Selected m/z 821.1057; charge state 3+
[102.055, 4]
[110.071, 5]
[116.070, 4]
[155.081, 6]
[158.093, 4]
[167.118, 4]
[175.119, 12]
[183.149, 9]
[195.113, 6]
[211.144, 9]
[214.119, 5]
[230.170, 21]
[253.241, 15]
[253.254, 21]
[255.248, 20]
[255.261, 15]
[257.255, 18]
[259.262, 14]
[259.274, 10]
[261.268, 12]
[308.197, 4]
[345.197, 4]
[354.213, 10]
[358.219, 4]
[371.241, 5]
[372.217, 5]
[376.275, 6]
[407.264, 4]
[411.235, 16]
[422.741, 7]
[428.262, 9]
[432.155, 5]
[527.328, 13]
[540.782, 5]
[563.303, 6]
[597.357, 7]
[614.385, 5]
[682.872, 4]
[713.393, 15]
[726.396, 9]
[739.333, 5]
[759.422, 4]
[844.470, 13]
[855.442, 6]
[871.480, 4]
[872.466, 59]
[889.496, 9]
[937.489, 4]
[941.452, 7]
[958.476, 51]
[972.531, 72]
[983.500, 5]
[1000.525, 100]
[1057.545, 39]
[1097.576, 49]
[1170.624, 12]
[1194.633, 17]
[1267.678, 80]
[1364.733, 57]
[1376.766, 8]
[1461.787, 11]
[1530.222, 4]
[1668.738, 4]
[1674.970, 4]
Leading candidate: (tmt)-LRDEEQPPPIVNMGEVGPVR [0.99]
Modifications: a TMT 6/10/11-plex tag on the N-terminus; Precursor mass error: -1.8 ppm; Bonds covered: 14 of 19; Protein: Protein transport protein SEC24 (MGAL_10B011576, A0A8B6CK18); Residues: 469-488
Assigned peaks: immonium E = 102.055 | internal-GP = 155.081 | y_1-NH3 = 158.093 | internal-PP-CO = 167.118 | y_1 = 175.119 | internal-PI-CO = 183.149 | internal-PP = 195.113 | internal-PI = 211.144 | internal-VN = 214.119 | whole tag = 230.170 | internal-PPI = 308.197 | y_3-NH3 = 354.213 | y_3 = 371.241 | b_4++ = 372.217 | internal-PPIV = 407.264 | y_4-NH3 = 411.235 | y_4 = 428.262 | internal-NMGE = 432.155 | y_5 = 527.328 | b_7-NH3++ = 540.782 | b_3-NH3 = 597.357 | b_3 = 614.385 | y_13++ = 682.872 | y_7 = 713.393 | b_4-NH3 = 726.396 | a_5 = 844.470 | b_5-NH3 = 855.442 | b_5 = 872.466 | y_9-NH3 = 941.452 | y_9 = 958.476 | a_6 = 972.531 | b_6-NH3 = 983.500 | b_6 = 1000.525 | y_10 = 1057.545 | b_7 = 1097.576 | y_11 = 1170.624 | b_8 = 1194.633 | y_12 = 1267.678 | y_13 = 1364.733 | y_14 = 1461.787

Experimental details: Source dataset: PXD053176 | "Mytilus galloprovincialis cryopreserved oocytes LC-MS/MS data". Species of origin: Mytilus galloprovincialis. Sample conditions: material: oocytes; multiplexed conditions: seawater control, DMSO 1.5 M, ethylene glycol 1.5 M, each cryoprotectant with flash freezing or monitored slow freezing; fraction: 3. Proteolysis was carried out with trypsin. Data acquired on LTQ Orbitrap Elite.